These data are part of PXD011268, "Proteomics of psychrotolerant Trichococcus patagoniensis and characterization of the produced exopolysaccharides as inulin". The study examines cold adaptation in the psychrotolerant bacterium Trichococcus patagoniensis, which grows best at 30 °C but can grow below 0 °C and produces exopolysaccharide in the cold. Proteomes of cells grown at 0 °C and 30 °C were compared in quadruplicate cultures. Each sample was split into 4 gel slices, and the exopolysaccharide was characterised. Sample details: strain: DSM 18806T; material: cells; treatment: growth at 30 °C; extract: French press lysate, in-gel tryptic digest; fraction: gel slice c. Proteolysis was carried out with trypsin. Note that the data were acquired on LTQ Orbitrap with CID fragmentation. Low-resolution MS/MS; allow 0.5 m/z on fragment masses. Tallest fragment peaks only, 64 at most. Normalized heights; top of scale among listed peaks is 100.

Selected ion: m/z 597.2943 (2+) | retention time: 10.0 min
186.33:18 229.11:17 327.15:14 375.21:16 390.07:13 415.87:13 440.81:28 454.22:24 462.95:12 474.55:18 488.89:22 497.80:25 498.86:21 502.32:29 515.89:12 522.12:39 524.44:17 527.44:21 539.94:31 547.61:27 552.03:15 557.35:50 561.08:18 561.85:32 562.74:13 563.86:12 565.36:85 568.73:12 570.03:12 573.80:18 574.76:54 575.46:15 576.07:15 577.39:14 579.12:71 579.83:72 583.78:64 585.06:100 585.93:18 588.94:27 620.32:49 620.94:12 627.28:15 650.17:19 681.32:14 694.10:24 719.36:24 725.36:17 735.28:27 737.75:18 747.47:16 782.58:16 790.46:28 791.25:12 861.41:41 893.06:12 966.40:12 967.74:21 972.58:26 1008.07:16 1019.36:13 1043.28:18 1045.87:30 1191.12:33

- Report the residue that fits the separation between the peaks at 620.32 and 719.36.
  The step is 99.04; valine (V) has residue mass 99.07 and matches it.

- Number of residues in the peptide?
  Residues: 11.

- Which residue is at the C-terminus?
  Arginine, i.e. R.

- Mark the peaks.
  375.21,y3
557.35,b6-NH3
620.32,y5
719.36,y6
790.46,y7
861.41,y8
1019.36,b10

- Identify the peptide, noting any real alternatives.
  GKM[Oxidation]AAVMNAER
Match probability: 0.99

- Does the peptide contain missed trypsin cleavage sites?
  1 found, after K2.